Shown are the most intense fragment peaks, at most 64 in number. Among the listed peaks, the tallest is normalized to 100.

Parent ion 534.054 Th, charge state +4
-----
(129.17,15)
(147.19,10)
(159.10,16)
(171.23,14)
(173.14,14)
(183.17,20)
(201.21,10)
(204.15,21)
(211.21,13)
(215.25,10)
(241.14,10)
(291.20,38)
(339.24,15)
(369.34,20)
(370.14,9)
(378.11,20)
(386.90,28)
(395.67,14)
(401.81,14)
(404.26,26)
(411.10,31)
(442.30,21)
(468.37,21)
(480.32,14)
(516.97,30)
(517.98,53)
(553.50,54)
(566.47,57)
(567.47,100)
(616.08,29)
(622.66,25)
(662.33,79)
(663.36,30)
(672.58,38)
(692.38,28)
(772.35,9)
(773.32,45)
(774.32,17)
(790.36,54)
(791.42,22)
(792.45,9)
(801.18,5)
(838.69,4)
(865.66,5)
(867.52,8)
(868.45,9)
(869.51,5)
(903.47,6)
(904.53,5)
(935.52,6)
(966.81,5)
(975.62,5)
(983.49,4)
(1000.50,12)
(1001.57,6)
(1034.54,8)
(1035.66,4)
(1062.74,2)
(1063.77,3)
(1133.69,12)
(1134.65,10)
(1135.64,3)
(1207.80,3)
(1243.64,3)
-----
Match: ASLAHLVKDVVPLQEELSGK - 0.99
Calculated monoisotopic mass: 2132.1841 Da | Backbone bonds with an ion: 14 of 19 | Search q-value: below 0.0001 | Species: Mus musculus | Neutral mass: 2132.187 Da | Order taken from the database: A1-S2, L3-H5, L6-V7, K8-D9
Peak assignments: 567.47 = b11^2; 662.33 = y6; 790.36 = y7; 517.98 = b10^2; 291.20 = y3; 672.58 = b13^2; 411.10 = b12^3 or b8^2; 663.36 = y6+i; 616.08 = b12^2; 692.38 = b7; 404.26 = y4; 791.42 = y7+i; 204.15 = y2; 468.37 = b9^2; 159.10 = b2; 129.17 = y1-H2O; 480.32 = b5; 395.67 = y7^2; 1133.69 = b11; 1000.50 = y9; 1134.65 = b11+i; 147.19 = y1; 772.35 = y7-H2O; 1034.54 = b10; 1001.57 = y9+i; 903.47 = y8; 935.52 = b9; 865.66 = b16^2; 801.18 = b15^2; 983.49 = y9-NH3; 1035.66 = b10+i

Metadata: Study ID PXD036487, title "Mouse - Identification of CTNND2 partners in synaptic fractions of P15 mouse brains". The origin of the sample is Mus musculus. The sample: strain: Swiss; material: brain synaptic membrane fraction; time: postnatal day 15. Proteins were proteolysed with trypsin. Recorded with HCD fragmentation (instrument: Orbitrap Fusion). Low-resolution MS/MS; allow 0.5 m/z on fragment masses.